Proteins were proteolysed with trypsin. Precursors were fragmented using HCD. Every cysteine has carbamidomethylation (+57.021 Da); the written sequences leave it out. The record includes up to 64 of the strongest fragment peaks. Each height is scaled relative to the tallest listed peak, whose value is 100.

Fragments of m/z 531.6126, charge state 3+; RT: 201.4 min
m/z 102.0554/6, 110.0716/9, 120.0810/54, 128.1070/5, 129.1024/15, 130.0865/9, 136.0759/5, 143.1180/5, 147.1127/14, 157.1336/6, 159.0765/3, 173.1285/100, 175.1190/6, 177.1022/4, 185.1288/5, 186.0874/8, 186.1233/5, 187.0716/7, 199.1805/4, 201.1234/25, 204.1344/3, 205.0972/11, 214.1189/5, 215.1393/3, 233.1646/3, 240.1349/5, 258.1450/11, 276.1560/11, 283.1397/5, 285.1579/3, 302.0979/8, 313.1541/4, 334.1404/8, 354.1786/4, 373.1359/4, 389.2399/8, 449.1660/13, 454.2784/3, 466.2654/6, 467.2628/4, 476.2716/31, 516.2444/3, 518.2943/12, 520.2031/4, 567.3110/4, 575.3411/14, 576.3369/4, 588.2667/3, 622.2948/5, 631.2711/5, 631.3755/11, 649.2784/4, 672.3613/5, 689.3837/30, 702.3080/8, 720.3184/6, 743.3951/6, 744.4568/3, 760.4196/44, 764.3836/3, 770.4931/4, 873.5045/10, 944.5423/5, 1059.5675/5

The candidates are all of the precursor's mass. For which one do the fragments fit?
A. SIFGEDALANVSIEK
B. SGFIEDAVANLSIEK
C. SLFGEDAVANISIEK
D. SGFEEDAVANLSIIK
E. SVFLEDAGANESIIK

The answer is A. Per candidate, the matched b and y ions number 13 for A, 9 for B, 10 for C, 1 for D and 1 for E.

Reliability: 0.99
Assignments:
- a_2, 173.1285
- F immonium, 120.0810
- y_7, 760.4196
- y_4, 476.2716
- y_6, 689.3837
- b_2, 201.1234
- y_1-H2O, 129.1024
- y_1, 147.1127
- y_5, 575.3411
- internal FGED, 449.1660
- y_2, 276.1560
- y_2-H2O, 258.1450
- internal FG, 205.0972
- y_8, 873.5045
- y_1-NH3, 130.0865
- y_3, 389.2399
- b_7-H2O, 702.3080
- internal AN, 186.0874
- internal GED, 302.0979
- internal FGE, 334.1404
- internal GE, 187.0716
- internal AL-CO, 157.1336
- E immonium, 102.0554
- y_7-NH3, 743.3951
- b_7, 720.3184
- internal NV, 214.1189
- b_6-H2O, 631.2711
- internal NV-CO, 186.1233
- y_6-NH3, 672.3613
- y_10, 1059.5675
- y_9, 944.5423
- internal AL, 185.1288
- b_6, 649.2784
- internal GEDA, 373.1359
- internal FG-CO, 177.1022
- internal GE-CO, 159.0765
- b_5-H2O, 516.2444
- internal ANV, 285.1579